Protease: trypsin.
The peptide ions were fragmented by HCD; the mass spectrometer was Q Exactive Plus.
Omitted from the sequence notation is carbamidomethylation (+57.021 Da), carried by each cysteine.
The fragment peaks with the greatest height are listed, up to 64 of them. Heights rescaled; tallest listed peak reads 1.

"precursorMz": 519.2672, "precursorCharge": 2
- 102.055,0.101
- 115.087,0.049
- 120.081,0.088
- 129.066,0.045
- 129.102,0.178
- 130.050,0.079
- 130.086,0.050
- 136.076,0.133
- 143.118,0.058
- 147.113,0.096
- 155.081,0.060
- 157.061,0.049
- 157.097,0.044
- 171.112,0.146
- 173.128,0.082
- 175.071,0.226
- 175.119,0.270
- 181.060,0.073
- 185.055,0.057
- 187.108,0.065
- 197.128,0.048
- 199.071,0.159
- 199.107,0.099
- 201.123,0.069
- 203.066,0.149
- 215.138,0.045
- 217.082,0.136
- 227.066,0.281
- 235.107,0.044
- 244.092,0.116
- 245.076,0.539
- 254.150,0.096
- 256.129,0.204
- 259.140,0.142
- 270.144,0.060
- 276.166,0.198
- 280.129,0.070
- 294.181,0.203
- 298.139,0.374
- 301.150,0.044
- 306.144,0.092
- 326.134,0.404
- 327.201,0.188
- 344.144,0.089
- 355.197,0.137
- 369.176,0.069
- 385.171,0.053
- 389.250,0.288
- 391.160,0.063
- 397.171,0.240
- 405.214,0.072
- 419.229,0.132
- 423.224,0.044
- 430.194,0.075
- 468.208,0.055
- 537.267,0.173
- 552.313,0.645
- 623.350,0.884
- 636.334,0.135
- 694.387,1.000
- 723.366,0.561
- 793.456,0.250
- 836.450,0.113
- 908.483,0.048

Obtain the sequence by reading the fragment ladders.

Precursor m/z 519.2672 at 2+ works out to 1036.520 Da neutral mass.

From a start of water plus a proton (19.018), the y ions read from the C-terminal end:
y1 175.119: +156.101 = R
y2 276.166: +101.047 = T
y3 389.250: +113.084 = L/I
y4 552.313: +163.063 = Y
y5 623.350: +71.037 = A
y6 694.387: +71.037 = A
y7 793.456: +99.069 = V
y8 908.483: +115.027 = D
Delta (MH+ - last y): 129.04 = E

The b series is read from the N-terminus and starts from a proton (1.007):
b2 245.076: +244.069 = possibly D + E, or M(+15.99) + P
b3 344.144: +99.068 = V

The matched sequence, EDVAAYITR, has a theoretical mass of 1036.519 Da. Caveat: nothing in these steps tells L from I.

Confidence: 0.99
Matched peaks:
175.119: y1
276.166: y2
389.250: y3
552.313: y4
623.350: y5
694.387: y6
793.456: y7
908.483: y8
245.076: b2
344.144: b3
259.140: y2-NH3
227.066: b2-H2O
326.134: b3-H2O
397.171: b4-H2O
468.208: b5-H2O
102.055: a1
217.082: a2
143.118: int VA-CO
171.112: int VA
197.128: int IT-H2O
215.138: int IT
235.107: int AY
306.144: int AAY
405.214: int VAAY
419.229: int AAYI
136.076: imm. Y